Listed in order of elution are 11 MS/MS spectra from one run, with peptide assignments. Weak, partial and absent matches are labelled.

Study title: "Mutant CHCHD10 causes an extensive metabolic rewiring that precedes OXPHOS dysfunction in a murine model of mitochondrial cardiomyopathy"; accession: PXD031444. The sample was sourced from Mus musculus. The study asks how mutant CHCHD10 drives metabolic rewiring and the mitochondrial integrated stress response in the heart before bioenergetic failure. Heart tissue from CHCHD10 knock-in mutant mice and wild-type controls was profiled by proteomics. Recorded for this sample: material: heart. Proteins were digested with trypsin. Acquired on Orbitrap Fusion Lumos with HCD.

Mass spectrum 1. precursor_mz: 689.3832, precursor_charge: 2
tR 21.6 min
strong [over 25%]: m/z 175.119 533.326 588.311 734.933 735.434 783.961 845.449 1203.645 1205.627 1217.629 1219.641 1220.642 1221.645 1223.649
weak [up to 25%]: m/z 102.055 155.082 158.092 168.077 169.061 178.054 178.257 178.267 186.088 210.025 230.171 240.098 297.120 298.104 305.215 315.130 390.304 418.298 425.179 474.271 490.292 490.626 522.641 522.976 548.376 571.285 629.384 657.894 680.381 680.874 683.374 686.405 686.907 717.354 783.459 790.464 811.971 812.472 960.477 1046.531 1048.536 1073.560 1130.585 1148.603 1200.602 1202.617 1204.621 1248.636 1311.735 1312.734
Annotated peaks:
175.12,y1
1203.65,b8
588.31,y5
305.22,whole tag
680.87,precursor-17^2
680.38,precursor-18^2
158.09,y1-17
474.27,y4
571.29,y5-17
717.35,y6
102.06,immonium E
790.46,b4
Putative peptide: LDK(tmtpro)ENAIDR - 0.45 / LDK(tmtpro)ENALDR - 0.45
The I/L forms fit the peaks equally well.

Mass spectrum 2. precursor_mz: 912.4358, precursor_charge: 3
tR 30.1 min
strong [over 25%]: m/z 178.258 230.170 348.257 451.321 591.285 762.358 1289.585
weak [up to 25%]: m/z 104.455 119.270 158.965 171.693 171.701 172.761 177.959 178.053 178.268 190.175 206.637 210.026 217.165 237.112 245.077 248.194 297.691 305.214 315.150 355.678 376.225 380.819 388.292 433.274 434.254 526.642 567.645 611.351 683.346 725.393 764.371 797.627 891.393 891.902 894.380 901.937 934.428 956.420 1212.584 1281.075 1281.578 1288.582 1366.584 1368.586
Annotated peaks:
451.32,y1
725.39,y3
305.21,whole tag
611.35,y2
891.90,b13^2 isotope
1212.58,y8
433.27,b1
764.37,b4
891.39,b13^2
Putative peptide: (tmtpro)-QC(cam)NGIRDC(cam)VDGSDEVNC(cam)K(tmtpro) at M+1 - 0.85
Mods: a TMTpro tag on the N-terminus, carbamidomethylation on C2, carbamidomethylation on C8, carbamidomethylation on C17 and a TMTpro tag on K18
Formula: C96[13C]14H182N30[15N]4O40S3
Bond coverage: 7 of 17

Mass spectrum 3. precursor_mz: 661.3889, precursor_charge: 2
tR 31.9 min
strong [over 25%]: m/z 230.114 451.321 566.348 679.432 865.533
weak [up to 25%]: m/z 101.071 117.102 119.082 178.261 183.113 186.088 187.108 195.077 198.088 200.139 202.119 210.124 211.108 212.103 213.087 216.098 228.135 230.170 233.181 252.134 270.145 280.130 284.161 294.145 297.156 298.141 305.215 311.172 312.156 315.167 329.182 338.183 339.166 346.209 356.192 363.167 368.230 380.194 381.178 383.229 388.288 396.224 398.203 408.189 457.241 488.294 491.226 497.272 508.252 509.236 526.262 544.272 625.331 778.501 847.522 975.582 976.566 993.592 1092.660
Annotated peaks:
230.11,b2
679.43,y3
566.35,y2
451.32,y1
865.53,y5
329.18,b3
778.50,y4
297.16,internal VQS-18
228.14,internal QV
315.17,internal VQS
993.59,y6
976.57,y6-17
305.22,whole tag
212.10,b2-18
216.10,internal QS
1092.66,y7
198.09,internal QS-18
311.17,b3-18
202.12,a2
526.26,b5-18
101.07,immonium Q
847.52,y5-18
200.14,internal QV-28
312.16,b3-17
213.09,b2-17
975.58,y6-18
457.24,b4
488.29,y6-18^2
187.11,internal SV
544.27,b5
356.19,internal QVQ
625.33,b6-18
Putative peptide: TQVQSVIDK(tmtpro) - 0.99
Mods: a TMTpro tag on K9
Formula: C51[13C]7H101N13[15N]2O19
Precursor mass error: +4.4 ppm
Bond coverage: 7 of 8

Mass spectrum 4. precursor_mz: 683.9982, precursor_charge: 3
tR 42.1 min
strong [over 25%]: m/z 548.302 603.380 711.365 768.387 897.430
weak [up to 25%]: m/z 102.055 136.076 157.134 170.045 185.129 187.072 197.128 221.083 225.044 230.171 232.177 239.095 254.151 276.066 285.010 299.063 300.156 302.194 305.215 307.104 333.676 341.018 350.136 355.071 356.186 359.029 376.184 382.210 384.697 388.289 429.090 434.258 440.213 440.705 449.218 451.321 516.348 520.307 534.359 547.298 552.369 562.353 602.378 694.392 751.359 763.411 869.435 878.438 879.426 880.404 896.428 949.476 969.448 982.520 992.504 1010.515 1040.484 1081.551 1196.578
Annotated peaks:
897.43,b5
548.30,b2
768.39,b4
711.37,b3
451.32,y1
136.08,immonium Y
1010.52,b6
305.22,whole tag
187.07,internal GE
869.44,a5
434.26,b1
969.45,y5
534.36,y2
1196.58,b8
102.06,immonium E
1040.48,y6
300.16,internal GEL
1081.55,b7
880.40,b5-17
516.35,y2-18
276.07,internal DC(cam)
982.52,a6
185.13,internal LA
694.39,y3
879.43,b5-18
992.50,b6-18
157.13,internal LA-28
350.14,internal YGE
520.31,a2
751.36,b4-17
Putative peptide: (tmtpro)-ENYGELADC(cam)C(cam)T(-h2o)K(tmtpro) - 0.85
Mods: a TMTpro tag on the N-terminus, carbamidomethylation on C9, carbamidomethylation on C10, dehydration on T11 and a TMTpro tag on K12
Formula: C74[13C]14H138N18[15N]4O29S2
Precursor mass error: -3.2 ppm
Bond coverage: 11 of 11

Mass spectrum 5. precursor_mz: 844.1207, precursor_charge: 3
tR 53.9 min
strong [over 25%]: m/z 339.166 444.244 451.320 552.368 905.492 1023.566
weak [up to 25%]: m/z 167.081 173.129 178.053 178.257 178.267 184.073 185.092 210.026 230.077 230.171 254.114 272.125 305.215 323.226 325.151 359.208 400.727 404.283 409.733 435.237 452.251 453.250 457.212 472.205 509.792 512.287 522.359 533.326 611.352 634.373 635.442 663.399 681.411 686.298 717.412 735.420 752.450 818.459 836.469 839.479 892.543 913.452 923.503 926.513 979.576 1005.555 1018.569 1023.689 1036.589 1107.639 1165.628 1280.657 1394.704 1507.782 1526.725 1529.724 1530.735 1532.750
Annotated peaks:
1023.57,y7
451.32,y1
905.49,b6-18
552.37,y2
923.50,b6
836.47,b5
681.41,y3
512.29,y7^2
839.48,y5
752.45,y4
735.42,b4
1394.70,b11
634.37,b3
533.33,b2
926.51,y6
404.28,b1
254.11,internal PSS-18
1018.57,b7-18
1280.66,b9
305.22,whole tag
1036.59,b7
818.46,b5-18
1165.63,b8
472.21,internal PSSAE
717.41,b4-18
185.09,internal PS
1005.56,y7-18
663.40,y3-18
272.13,internal PSS
1507.78,b12
167.08,internal PS-18
230.08,internal N(deam)GG
Putative peptide: (tmtpro)-VETTTSLEN(deam)GGLPSSAETK(tmtpro) - 0.98
Mods: a TMTpro tag on the N-terminus, deamidation on N9 and a TMTpro tag on K19
Formula: C95[13C]14H182N22[15N]4O41
Precursor mass error: +3.8 ppm
Bond coverage: 17 of 18

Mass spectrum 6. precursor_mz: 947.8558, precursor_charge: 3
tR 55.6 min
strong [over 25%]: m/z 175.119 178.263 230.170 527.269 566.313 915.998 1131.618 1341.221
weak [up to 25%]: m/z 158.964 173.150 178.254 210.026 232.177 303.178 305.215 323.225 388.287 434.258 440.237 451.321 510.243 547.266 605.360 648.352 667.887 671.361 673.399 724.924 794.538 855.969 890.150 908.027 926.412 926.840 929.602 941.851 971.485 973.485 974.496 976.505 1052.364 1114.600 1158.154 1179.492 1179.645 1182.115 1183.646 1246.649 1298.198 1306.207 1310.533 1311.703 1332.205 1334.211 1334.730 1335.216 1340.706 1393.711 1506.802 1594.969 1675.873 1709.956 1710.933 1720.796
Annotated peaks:
527.27,y4
1131.62,y7
175.12,y1
566.31,y7^2
305.22,whole tag
1709.96,b9
667.89,b6^2
941.85,precursor-17^3
1246.65,y8
303.18,y2
1393.71,y9
605.36,internal DGK(tmtpro)
794.54,b2
1114.60,y7-17
440.24,y3
1506.80,y10
929.60,a3
510.24,y4-17
Putative peptide: (tmtpro)-GK(tmtpro)YTFEIFDGK(tmtpro)DSHQR at M+1 - 0.99
Mods: a TMTpro tag on the N-terminus, a TMTpro tag on K2 and a TMTpro tag on K11
Formula: C110[13C]21H201N27[15N]6O36
Bond coverage: 9 of 15

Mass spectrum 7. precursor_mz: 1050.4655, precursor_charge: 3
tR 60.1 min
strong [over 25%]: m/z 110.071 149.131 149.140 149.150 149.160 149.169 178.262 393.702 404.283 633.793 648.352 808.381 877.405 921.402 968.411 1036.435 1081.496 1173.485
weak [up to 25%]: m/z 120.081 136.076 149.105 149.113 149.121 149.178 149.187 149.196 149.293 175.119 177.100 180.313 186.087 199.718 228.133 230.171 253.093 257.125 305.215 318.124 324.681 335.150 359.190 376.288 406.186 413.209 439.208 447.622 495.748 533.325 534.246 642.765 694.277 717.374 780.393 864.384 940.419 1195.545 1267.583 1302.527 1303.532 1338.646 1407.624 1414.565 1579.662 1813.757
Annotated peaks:
921.40,y8
968.41,b5
1036.44,y9
808.38,b4
648.35,b3
404.28,b1
1173.49,y10
1081.50,b6
110.07,immonium H
136.08,immonium Y
175.12,y1
253.09,internal HD
1195.55,b7
534.25,y4
864.38,y7
305.22,whole tag
1303.53,y11 isotope
406.19,y3
376.29,a1
186.09,internal NA
335.15,y2
533.33,b2
694.28,y5
1407.62,b22^2
780.39,a4
1302.53,y11
120.08,immonium F
257.13,internal NAA
940.42,a5
642.77,y11-18^2
318.12,y2-17
228.13,internal LN
Putative peptide: (tmtpro)-VEDC(cam)C(cam)LNAAYAFQEHDGGLC(cam)QAC(cam)R at M+1 - 0.99
Mods: a TMTpro tag on the N-terminus, carbamidomethylation on C4, carbamidomethylation on C5, carbamidomethylation on C20 and carbamidomethylation on C23
Formula: C123[13C]7H199N37[15N]2O44S4
Bond coverage: 17 of 23

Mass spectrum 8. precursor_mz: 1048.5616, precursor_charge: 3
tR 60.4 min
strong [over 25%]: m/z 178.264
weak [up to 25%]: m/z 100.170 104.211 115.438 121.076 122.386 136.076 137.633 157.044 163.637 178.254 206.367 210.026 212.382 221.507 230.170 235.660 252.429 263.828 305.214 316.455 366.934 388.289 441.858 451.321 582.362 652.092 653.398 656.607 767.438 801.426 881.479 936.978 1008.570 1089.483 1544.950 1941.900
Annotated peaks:
451.32,y1
582.36,y2
305.21,whole tag
653.40,y3
767.44,y4
881.48,y5
136.08,immonium Y
936.98,b11^2
Putative peptide: (tmtpro)-QK(tmtpro)ENGC(cam)FQQSGYLLNNAMK(tmtpro) at M+1 - 0.85
Mods: a TMTpro tag on the N-terminus, a TMTpro tag on K2, carbamidomethylation on C6 and a TMTpro tag on K19
Formula: C118[13C]21H223N31[15N]6O40S2
Bond coverage: 6 of 18

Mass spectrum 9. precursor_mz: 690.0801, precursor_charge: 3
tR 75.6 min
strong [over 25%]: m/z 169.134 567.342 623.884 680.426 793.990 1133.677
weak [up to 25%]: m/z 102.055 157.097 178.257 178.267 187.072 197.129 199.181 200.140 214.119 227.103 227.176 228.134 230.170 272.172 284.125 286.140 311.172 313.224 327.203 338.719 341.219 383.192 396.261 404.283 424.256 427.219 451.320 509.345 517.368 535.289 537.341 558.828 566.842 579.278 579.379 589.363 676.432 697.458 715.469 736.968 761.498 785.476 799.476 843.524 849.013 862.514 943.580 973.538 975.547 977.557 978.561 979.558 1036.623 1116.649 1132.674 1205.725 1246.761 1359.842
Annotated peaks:
676.43,y3
517.37,b2
943.58,b6
451.32,y1
404.28,b1
338.72,y3^2
715.47,b4
697.46,b4-18
579.38,y2
Putative peptide: (tmtpro)-VLPTIDLSTM(ox)PQK(tmtpro) at M+1 - 0.65

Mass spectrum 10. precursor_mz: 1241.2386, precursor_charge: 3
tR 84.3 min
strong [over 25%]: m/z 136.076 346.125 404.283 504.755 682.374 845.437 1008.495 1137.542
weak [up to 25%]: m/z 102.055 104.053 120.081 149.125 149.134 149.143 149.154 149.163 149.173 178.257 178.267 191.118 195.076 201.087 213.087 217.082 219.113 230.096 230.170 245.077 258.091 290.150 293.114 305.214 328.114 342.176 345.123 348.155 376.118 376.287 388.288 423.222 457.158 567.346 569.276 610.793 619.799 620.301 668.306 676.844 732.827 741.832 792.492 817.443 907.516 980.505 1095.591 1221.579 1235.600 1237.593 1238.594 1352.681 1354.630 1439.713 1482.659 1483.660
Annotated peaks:
845.44,b4
1137.54,b6
136.08,immonium Y
1008.50,b5
682.37,b3
346.13,internal ETD
404.28,b1
245.08,internal DE
1352.68,y9
792.49,y4
293.11,internal YE
120.08,immonium F
1483.66,b9 isotope
219.11,internal AF
201.09,internal AE
1482.66,b9
305.21,whole tag
1238.59,b7
620.30,y8-17^2 isotope
191.12,internal AF-28
619.80,y8-17^2
907.52,y5
567.35,b2
1095.59,y7
217.08,internal TD
258.09,internal PC(cam)
676.84,y9^2
328.11,internal ETD-18
1439.71,y10
348.16,internal FAE
102.06,immonium E
230.10,internal PC(cam)-28
980.51,a5
376.29,a1
290.15,internal AFA
817.44,a4
345.12,internal SPC(cam)
104.05,immonium M
376.12,internal DEM
342.18,y3-18
Putative peptide: (tmtpro)-VYDYYETDEMAFAEYSSPC(cam)STDK(tmtpro)QNV at M+1 - 0.99
Mods: a TMTpro tag on the N-terminus, carbamidomethylation on C19 and a TMTpro tag on K23
Formula: C151[13C]14H240N32[15N]4O57S2
Bond coverage: 13 of 25

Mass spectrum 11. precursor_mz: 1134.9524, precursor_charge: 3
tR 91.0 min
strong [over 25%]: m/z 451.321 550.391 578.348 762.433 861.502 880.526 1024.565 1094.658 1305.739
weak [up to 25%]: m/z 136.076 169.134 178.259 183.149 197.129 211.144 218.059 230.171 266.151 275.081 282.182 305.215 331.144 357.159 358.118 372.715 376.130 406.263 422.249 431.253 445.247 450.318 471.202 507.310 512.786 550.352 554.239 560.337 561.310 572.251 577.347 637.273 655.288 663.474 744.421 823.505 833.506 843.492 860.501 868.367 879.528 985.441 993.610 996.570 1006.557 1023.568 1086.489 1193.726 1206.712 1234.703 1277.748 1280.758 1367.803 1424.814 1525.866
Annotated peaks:
1024.57,b7
861.50,b6
578.35,b3
451.32,y1
880.53,y5
1305.74,b10
550.39,y2
1094.66,y7
762.43,b5
1234.70,b9
136.08,immonium Y
843.49,b6-18
993.61,y6
833.51,a6
663.47,y3
211.14,internal PL
507.31,b2
282.18,internal PLA
823.51,y4
183.15,internal PL-28
744.42,b5-18
406.26,b1
357.16,internal PVC(cam)
996.57,a7
1424.81,y11
560.34,b3-18
169.13,internal PV-28
1193.73,y8
1280.76,y9
572.25,internal PVC(cam)GGT
305.22,whole tag
550.35,a3
197.13,internal PV
1206.71,a9
331.14,internal LGC(cam)
275.08,internal C(cam)GG
1277.75,a10
376.13,internal C(cam)GGT
471.20,internal PVC(cam)GG
445.25,internal YPLA
1367.80,y10
1006.56,b7-18
218.06,internal C(cam)G
1525.87,y12
Putative peptide: (tmtpro)-TTAPSVYPLAPVC(cam)GGTTGSSVTLGC(cam)LVK(tmtpro) at M+1 - 0.99
Mods: a TMTpro tag on the N-terminus, carbamidomethylation on C13, carbamidomethylation on C25 and a TMTpro tag on K28
Formula: C137[13C]14H251N33[15N]4O46S2
Bond coverage: 20 of 27